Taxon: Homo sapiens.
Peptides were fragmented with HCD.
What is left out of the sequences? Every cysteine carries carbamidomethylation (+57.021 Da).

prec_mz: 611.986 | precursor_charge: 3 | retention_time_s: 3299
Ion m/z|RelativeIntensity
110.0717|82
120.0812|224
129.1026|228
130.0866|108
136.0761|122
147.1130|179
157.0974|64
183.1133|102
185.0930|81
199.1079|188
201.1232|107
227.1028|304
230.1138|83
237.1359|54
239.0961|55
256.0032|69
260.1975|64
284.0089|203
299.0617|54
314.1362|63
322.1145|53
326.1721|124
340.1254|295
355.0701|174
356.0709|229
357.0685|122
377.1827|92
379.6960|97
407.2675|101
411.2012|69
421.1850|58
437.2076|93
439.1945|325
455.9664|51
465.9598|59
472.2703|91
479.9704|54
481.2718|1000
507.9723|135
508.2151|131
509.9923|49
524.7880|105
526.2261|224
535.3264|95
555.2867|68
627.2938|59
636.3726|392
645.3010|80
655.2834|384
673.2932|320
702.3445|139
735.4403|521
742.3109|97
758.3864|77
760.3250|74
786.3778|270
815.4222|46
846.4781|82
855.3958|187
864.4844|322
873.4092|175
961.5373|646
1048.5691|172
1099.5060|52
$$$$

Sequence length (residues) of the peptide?
It contains 16 residues.

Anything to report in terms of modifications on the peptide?
No, nothing to report.

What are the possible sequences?
SDHVSFISPEVTQFIK (firm)

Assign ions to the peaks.
110.0717 (imm. H), 120.0812 (imm. F), 129.1026 (y_1-18), 130.0866 (y_1-17), 147.1130 (y_1), 157.0974 (int SP-28), 183.1133 (int IS-18), 185.0930 (int SP), 199.1079 (int PE-28), 201.1232 (int IS), 227.1028 (int PE), 230.1138 (int TQ), 237.1359 (int HV), 260.1975 (y_2), 314.1362 (int SPE), 322.1145 (b_3-18), 326.1721 (int PEV), 340.1254 (b_3), 377.1827 (int TQF), 407.2675 (y_3), 411.2012 (a_4), 421.1850 (b_4-18), 437.2076 (b_8^2), 439.1945 (b_4), 472.2703 (y_8-18^2), 481.2718 (y_8^2), 508.2151 (b_5-18), 524.7880 (y_9^2), 526.2261 (b_5), 535.3264 (y_4), 636.3726 (y_5), 645.3010 (a_6), 655.2834 (b_6-18), 673.2932 (b_6), 702.3445 (int PEVTQF), 735.4403 (y_6), 758.3864 (a_7), 786.3778 (b_7), 846.4781 (y_7-18), 855.3958 (b_8-18), 864.4844 (y_7), 873.4092 (b_8), 961.5373 (y_8), 1048.5691 (y_9), 1099.5060 (b_10)

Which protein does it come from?
Sentrin-specific protease 8 (SENP8, Q96LD8), residues 48 to 63.